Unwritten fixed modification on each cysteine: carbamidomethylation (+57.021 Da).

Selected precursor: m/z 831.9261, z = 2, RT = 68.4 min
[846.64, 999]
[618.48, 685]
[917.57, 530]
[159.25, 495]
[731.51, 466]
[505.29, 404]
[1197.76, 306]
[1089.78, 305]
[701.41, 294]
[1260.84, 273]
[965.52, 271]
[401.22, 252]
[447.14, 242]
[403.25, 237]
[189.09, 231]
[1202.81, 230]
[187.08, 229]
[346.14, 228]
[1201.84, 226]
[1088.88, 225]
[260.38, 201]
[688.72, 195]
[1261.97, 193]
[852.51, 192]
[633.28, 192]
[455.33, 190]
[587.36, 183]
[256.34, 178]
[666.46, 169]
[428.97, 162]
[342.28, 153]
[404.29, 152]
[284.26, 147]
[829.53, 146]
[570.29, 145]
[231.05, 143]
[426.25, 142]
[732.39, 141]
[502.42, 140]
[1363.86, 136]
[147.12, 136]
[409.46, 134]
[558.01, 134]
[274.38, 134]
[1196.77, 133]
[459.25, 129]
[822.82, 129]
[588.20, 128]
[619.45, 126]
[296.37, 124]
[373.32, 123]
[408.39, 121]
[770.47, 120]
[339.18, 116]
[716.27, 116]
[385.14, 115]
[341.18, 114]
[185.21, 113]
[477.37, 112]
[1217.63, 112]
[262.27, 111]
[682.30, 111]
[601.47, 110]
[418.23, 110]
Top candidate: SVSSTIDEENVEIIK
Confidence: 90%
Modifications: none; Elemental formula: C70H119N17O29; Calculated monoisotopic mass: 1661.8360 Da; Intensity explained: 16%; Cleavages seen: 9 of 14; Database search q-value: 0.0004; Protein: Translation initiation factor IF-2 (infB, Q9RTG5); Measured neutral mass: 1661.838 Da
Peak identities: 159.25 = a2+; 187.08 = b2+; 1201.84 = y10+; 1088.88 = y9+; 260.38 = y2+; 256.34 = b3-H2O+; 502.42 = y4+; 147.12 = y1+; 274.38 = b3+; 373.32 = y3+; 601.47 = y5+

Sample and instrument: The peptides result from digestion with trypsin. The spectra were recorded with HCD fragmentation. MS2 resolution: low (0.5 m/z tolerance).